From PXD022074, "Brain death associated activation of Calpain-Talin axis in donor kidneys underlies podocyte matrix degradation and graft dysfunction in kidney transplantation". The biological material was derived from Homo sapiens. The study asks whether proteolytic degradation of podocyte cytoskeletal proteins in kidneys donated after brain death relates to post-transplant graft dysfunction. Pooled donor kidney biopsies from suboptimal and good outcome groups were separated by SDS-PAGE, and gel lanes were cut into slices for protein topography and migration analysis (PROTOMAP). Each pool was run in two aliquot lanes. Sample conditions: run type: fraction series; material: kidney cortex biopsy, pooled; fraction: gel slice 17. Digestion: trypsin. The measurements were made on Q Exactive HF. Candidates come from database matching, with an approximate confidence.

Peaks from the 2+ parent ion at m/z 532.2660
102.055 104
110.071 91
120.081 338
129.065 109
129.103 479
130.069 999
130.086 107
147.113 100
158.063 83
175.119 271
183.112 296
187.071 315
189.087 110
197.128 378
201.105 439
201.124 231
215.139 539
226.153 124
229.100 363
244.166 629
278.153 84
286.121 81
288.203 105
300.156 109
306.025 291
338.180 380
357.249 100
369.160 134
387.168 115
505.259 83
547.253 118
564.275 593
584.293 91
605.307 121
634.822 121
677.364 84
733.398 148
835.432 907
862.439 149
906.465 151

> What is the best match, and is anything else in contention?
[Delta:H(2)C(2)]-MAGTLPEYR - 85%

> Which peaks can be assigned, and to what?
y1 +R 175.119, y2 +Y 338.180, y4 +PE 564.275, y5 +L 677.364, y7 +GT 835.432, y8 +A 906.465, b1 +[Delta:H(2)C(2)]-M 158.063, b2 +A 229.100, b3 +G 286.121, b4 +T 387.168, y4-NH3 547.253, b4-H2O 369.160, a1 130.069, a2 201.105, internal AG 129.065, internal TL-H2O 197.128, internal TL 215.139, immonium E 102.055

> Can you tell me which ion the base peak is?
The peak at m/z 130.069 belongs to a1, i.e. the first residue (M), charge 1+, minus CO.